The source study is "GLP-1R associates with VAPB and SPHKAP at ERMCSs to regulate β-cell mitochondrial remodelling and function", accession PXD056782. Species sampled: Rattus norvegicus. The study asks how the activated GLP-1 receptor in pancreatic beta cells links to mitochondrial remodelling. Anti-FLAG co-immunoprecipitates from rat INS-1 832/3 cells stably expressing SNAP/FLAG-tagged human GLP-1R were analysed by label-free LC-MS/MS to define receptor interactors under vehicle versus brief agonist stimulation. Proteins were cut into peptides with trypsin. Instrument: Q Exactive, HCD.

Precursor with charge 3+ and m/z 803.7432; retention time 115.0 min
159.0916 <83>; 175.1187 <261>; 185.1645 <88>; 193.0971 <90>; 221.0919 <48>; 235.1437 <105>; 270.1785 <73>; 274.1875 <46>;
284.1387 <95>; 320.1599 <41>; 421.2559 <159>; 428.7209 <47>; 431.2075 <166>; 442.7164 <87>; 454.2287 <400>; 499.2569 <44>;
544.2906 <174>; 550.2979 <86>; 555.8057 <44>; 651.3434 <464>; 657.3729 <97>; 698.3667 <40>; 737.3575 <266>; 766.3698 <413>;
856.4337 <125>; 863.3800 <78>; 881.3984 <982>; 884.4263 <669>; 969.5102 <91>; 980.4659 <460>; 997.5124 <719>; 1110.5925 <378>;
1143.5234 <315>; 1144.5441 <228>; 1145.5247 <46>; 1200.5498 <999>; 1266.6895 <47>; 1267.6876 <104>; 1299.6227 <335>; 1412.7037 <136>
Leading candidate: PGLGEPWFIIVGYVDDTEFVR, 99%
Modified residues: none; Formula: C115H165N25O32; Calculated mass: 2408.2052 Da; From protein: Protein involved in peptide presentation (RT1.Ag, P70527); Location: 15-35; Species: Rattus norvegicus; Neutral mass: 2408.208 Da; Stretches of unproven order: P1-E5, P6-W7
Fragment ions:
| m/z | ion |
|---|---|
| 1200.5498 | y10 |
| 881.3984 | y7 |
| 997.5124 | b9 |
| 884.4263 | b8 |
| 651.3434 | y5 |
| 980.4659 | y8 |
| 766.3698 | y6 |
| 454.2287 | b5 |
| 1110.5925 | b10 |
| 1299.6227 | y11 |
| 1143.5234 | y9 |
| 737.3575 | b7 |
| 175.1187 | y1 |
| 544.2906 | int. PWFI |
| 431.2075 | int. PWF |
| 421.2559 | y3 |
| 1412.7037 | y12 |
| 856.4337 | a8 |
| 657.3729 | int. PWFII |
| 284.1387 | int. PW |
| 193.0971 | int. GY-CO |
| 550.2979 | y4 |
| 159.0916 | immonium W |
| 863.3800 | y7-H2O |
| 270.1785 | int. IVG |
| 221.0919 | int. GY |
| 1266.6895 | b12 |
| 274.1875 | y2 |
| 320.1599 | int. VGY |